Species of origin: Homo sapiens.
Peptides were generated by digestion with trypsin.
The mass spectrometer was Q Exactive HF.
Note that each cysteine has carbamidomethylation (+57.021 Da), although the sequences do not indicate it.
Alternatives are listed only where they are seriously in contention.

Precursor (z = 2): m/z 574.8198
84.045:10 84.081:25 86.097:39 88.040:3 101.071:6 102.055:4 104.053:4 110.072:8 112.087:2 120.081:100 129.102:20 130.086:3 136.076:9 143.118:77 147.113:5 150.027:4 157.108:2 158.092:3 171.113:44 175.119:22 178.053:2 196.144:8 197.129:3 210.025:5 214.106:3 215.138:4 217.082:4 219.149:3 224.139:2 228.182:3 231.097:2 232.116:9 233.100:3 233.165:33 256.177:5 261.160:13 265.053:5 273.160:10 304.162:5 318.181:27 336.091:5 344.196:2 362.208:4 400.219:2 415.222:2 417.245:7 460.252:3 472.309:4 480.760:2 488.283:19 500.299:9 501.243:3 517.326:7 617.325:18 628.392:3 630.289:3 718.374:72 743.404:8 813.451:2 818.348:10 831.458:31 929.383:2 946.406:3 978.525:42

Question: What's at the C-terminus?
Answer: Arginine, symbol R.

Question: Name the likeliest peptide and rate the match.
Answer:
1. AVFLTEALER (prob. 99%)

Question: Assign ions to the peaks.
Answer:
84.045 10 Imm-E-H2O
84.081 25 ?
86.097 39 Imm-L/I
88.040 3 ?
101.071 6 ?
102.055 4 Imm-E
104.053 4 ?
110.072 8 ?
112.087 2 Imm-R-NH3
120.081 100 Imm-F
129.102 20 ?
130.086 3 ?
136.076 9 ?
143.118 77 a2
147.113 5 ?
150.027 4 ?
157.108 2 y1-H2O
158.092 3 y1-NH3
171.113 44 b2
175.119 22 y1
178.053 2 ?
196.144 8 ?
197.129 3 int. LT-H2O
210.025 5 ?
214.106 3 ?
215.138 4 int. LT
217.082 4 ?
219.149 3 ?
224.139 2 ?
228.182 3 ?
231.097 2 int. TE
232.116 9 ?
233.100 3 ?
233.165 33 int. FL-CO
256.177 5 ?
261.160 13 int. FL
265.053 5 ?
273.160 10 ?
304.162 5 y2
318.181 27 b3
336.091 5 ?
344.196 2 int. FLT-H2O
362.208 4 int. FLT
400.219 2 y3-NH3
415.222 2 int. LTEA
417.245 7 y3
460.252 3 ?
472.309 4 ?
480.760 2 y8-H2O(2+)
488.283 19 y4
500.299 9 ?
501.243 3 ?
517.326 7 ?
617.325 18 y5
628.392 3 ?
630.289 3 ?
718.374 72 y6
743.404 8 ?
813.451 2 y7-H2O
818.348 10 ?
831.458 31 y7
929.383 2 ?
946.406 3 ?
978.525 42 y8

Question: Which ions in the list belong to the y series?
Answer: y1, y2, y3, y4, y5, y6, y7 and y8.

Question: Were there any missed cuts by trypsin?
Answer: There are none.

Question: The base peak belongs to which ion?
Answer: The peak at m/z 120.081 is assigned to Imm-F, which represents the immonium ion of phenylalanine.

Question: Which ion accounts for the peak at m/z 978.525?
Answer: At m/z 978.525 the ion is y8, which denotes the last 8 residues (FLTEALER), charge 1+.